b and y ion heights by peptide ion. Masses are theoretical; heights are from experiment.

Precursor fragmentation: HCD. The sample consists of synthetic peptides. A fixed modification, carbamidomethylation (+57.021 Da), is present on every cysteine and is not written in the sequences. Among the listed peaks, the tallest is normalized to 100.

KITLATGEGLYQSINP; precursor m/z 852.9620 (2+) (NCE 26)
116.071 32 y1+
230.114 100 y2+
242.186 7 b2+
343.198 5 y3+
343.234 9 b3+
430.230 6 y4+
456.318 13 b4+
492.790 4 b10++
527.355 21 b5+
558.288 5 y5+
574.322 6 b11++
628.403 17 b6+
638.351 16 b12++
681.867 43 b13++
685.424 4 b7+
721.352 6 y6+
738.409 8 b14++
795.430 21 b15++
814.467 17 b8+
834.436 4 y7+
871.488 9 b9+
984.572 47 b10+
1020.500 4 y9+
1147.636 36 b11+
1275.694 26 b12+
1362.726 15 b13+
1475.810 21 b14+

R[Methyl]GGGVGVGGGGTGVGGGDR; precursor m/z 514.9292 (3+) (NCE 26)
175.119 5 y1+
249.643 3 b6++
280.643 2 y6++
299.177 11 b7++
327.688 15 b8++
342.188 1 b4+
347.167 1 y3+
356.198 12 b9++
359.678 4 y8++
384.709 11 b10++
404.189 12 y4+
413.220 5 b11++
416.699 2 y10++
441.257 12 b5+
445.210 4 y11++
461.210 100 y5+
463.744 12 b12++
473.720 8 y12++
492.254 9 b13++
498.278 64 b6+
541.789 1 b14++
560.279 20 y6+
597.347 60 b7+
617.300 58 y7+
627.321 1 b17++
654.368 23 b8+
711.390 16 b9+
718.348 13 y8+
768.411 11 b10+
775.369 12 y9+
825.433 15 b11+
832.391 9 y10+
889.412 10 y11+
926.480 4 b12+
946.434 20 y12+
983.502 18 b13+

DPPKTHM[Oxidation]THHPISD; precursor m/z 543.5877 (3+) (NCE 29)
134.045 14 y1+
213.087 19 b2+
221.077 57 y2+
310.140 1 b3+
334.161 3 y3+
338.674 1 b6++
412.192 1 b7++
431.214 40 y4+
477.211 3 y8++
531.245 4 b9++
568.273 8 y5+
596.264 7 y10++
599.775 21 b10++
660.312 7 y11++
676.341 1 b6+
704.843 12 b12++
705.331 11 y6+
708.838 100 y12++
748.359 1 b13++
757.364 3 y13++
806.379 4 y7+
953.415 3 y8+

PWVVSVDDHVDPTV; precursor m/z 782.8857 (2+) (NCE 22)
284.139 10 b2+
316.187 10 y3+
383.208 7 b3+
431.214 2 y4+
482.276 4 b4+
569.308 2 b5+
625.296 2 b11++
673.822 2 b12++
724.346 7 b13++
783.404 100 b7+
897.395 3 y8+
996.463 1 y9+
1083.495 7 y10+
1134.558 2 b10+
1182.564 6 y11+
1249.585 8 b11+
1281.632 6 y12+

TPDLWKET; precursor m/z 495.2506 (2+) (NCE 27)
120.066 10 y1+
199.108 15 b2+
249.108 2 y2+
314.135 11 b3+
371.200 2 b6++
377.203 9 y3+
427.219 12 b4+
435.721 24 b7++
444.727 100 y7++
563.282 19 y4+
613.298 6 b5+
676.366 10 y5+
741.393 5 b6+
791.393 27 y6+
870.436 9 b7+
888.446 10 y7+

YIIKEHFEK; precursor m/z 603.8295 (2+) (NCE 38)
147.113 68 y1+
276.155 18 y2+
277.155 88 b2+
423.224 44 y3+
560.283 85 y4+
689.325 64 y5+
817.420 70 y6+
930.504 100 y7+
931.504 44 b7+